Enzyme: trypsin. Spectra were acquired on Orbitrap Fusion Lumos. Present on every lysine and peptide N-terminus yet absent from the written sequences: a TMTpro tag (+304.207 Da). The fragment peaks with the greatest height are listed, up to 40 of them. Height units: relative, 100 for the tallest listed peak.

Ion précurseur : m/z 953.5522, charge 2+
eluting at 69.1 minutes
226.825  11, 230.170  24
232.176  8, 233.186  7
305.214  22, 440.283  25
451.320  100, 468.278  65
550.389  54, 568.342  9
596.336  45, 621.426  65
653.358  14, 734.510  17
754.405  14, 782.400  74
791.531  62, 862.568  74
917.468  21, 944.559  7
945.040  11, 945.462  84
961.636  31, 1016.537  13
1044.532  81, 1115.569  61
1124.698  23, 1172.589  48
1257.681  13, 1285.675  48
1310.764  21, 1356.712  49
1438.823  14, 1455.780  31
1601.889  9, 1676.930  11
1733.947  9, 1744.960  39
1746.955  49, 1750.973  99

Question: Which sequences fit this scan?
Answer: YQGEYVAGLAVK
Probability correct: 99%

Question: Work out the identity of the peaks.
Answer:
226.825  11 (unassigned), 230.170  24 (unassigned)
232.176  8 (unassigned), 233.186  7 (unassigned)
305.214  22 (cleaved tag), 440.283  25 (a(1))
451.320  100 (y(1)), 468.278  65 (b(1))
550.389  54 (y(2)), 568.342  9 (a(2))
596.336  45 (b(2)), 621.426  65 (y(3))
653.358  14 (b(3)), 734.510  17 (y(4))
754.405  14 (a(4)), 782.400  74 (b(4))
791.531  62 (y(5)), 862.568  74 (y(6))
917.468  21 (a(5)), 944.559  7 (unassigned)
945.040  11 (prec-NH3²⁺), 945.462  84 (b(5))
961.636  31 (y(7)), 1016.537  13 (a(6))
1044.532  81 (b(6)), 1115.569  61 (b(7))
1124.698  23 (y(8)), 1172.589  48 (b(8))
1257.681  13 (a(9)), 1285.675  48 (b(9))
1310.764  21 (y(10)), 1356.712  49 (b(10))
1438.823  14 (y(11)), 1455.780  31 (b(11))
1601.889  9 (unassigned), 1676.930  11 (unassigned)
1733.947  9 (unassigned), 1744.960  39 (unassigned)
1746.955  49 (unassigned), 1750.973  99 (unassigned)

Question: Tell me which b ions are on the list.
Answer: b1, b2, b3, b4, b5, b6, b7, b8, b9, b10 and b11.

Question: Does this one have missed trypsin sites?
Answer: Missed sites: 0.

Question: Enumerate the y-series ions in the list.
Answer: y1, y2, y3, y4, y5, y6, y7, y8, y10 and y11.

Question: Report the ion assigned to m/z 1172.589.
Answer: You are looking at b(8) at m/z 1172.589, which corresponds to the first 8 residues (YQGEYVAG), charge 1+.